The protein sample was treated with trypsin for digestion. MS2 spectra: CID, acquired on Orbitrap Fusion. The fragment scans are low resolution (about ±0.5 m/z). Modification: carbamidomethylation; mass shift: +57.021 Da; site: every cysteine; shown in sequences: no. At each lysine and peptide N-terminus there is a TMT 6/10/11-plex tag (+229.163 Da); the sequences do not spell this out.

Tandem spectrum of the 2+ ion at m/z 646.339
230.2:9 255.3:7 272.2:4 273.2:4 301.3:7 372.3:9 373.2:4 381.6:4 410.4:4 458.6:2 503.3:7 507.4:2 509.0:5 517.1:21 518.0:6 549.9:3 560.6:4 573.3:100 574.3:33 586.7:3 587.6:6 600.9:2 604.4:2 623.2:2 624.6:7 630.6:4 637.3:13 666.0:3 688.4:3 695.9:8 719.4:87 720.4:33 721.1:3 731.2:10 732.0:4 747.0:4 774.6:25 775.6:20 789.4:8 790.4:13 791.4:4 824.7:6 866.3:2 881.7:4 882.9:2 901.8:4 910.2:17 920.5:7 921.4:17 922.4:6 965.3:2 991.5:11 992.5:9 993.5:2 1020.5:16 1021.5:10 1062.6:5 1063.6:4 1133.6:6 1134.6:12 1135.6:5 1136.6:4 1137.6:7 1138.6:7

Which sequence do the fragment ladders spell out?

The precursor appears at m/z 646.339 with charge 2+; its neutral mass is 1290.663 Da.

The y series goes from the C-terminus, and its starting value is water plus a proton (19.018):
y2 272.2: +253.2 = possibly P + R
y? 573.3: +301.1 = possibly D + W
y? 688.4: +115.1 = D
y? 789.4: +101.0 = T
y? 920.5: +131.1 = M
y? 991.5: +71.0 = A
Delta (MH+ - last y): 300.2 = A with the terminal +229.16

In the b series, reading runs from the N-terminus and begins at a proton (1.007):
b1 301.3: +300.3 = A with the terminal +229.16
b2 372.3: +71.0 = A
b3 503.3: +131.0 = M
b4 604.4: +101.1 = T
b5 719.4: +115.0 = D
b6 790.4: +71.0 = A
b7 921.4: +131.0 = M
b8 1020.5: +99.1 = V
Difference between MH+ less water and the last b ion: 253.2 = possibly P + R

What the steps support is AAMTDAMV<253.2>; they leave the rest open.

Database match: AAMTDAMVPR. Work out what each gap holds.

Gap 253.2 -> PR (253.154)
The whole peptide comes to 1290.663 Da, against 1290.663 measured.

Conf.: 99%
Assignments: {"272.2": "y2", "273.2": "a1", "301.3": "b1", "372.3": "b2", "503.3": "b3", "573.3": "y5", "574.3": "y5 iso1", "604.4": "b4", "637.3": "prec-H2O^2", "688.4": "y6", "719.4": "b5", "720.4": "b5 iso1", "789.4": "y7", "790.4": "b6", "791.4": "b6 iso1", "920.5": "y8", "921.4": "b7", "922.4": "b7 iso1", "991.5": "y9", "992.5": "y9 iso1", "1020.5": "b8", "1021.5": "b8 iso1"}